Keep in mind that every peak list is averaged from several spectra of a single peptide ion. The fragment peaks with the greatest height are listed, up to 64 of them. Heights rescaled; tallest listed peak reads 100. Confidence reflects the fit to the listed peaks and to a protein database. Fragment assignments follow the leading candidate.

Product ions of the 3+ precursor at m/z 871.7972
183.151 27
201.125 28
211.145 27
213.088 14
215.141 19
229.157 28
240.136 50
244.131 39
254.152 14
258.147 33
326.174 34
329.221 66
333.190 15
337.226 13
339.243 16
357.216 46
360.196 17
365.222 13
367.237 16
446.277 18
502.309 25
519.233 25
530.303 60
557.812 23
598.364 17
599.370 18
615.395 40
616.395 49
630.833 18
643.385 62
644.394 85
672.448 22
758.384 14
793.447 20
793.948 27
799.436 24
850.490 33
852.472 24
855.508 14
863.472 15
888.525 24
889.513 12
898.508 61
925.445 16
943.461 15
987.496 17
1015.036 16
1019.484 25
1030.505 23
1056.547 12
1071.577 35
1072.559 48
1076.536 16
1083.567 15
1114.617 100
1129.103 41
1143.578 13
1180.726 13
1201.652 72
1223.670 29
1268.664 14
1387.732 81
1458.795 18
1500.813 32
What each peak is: 333.19 is y3 +ASR, 446.28 is y4 +L, 672.45 is y6 +LL, 888.53 is y8 +TD, 1114.62 is y10 +PE, 557.81 is y10(2+), 1201.65 is y11 +S, 1387.73 is y12 +W, 1500.81 is y13 +I, 1015.04 is y18(2+), 1072.56 is y19(2+) +N(+0.98), 1129.10 is y20(2+) +L, 201.13 is b2 +LS, 258.15 is b3 +G, 357.22 is b4 +V, 240.14 is b3-H2O, 329.22 is a4, 244.13 is internal SGV
First choice: LSGVLN(+0.98)GVDEKIWSPETDLLLASR, firm, 99%
Mods: deamidation on N6; Monoisotopic mass: 2612.3697 Da; Organism: Escherichia coli; Order not fixed by the main ion series: L1-S2, G7-K11, P15-E16, T17-D18, A22-R24

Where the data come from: Material from Escherichia coli was analysed. Fragmentation technique: HCD.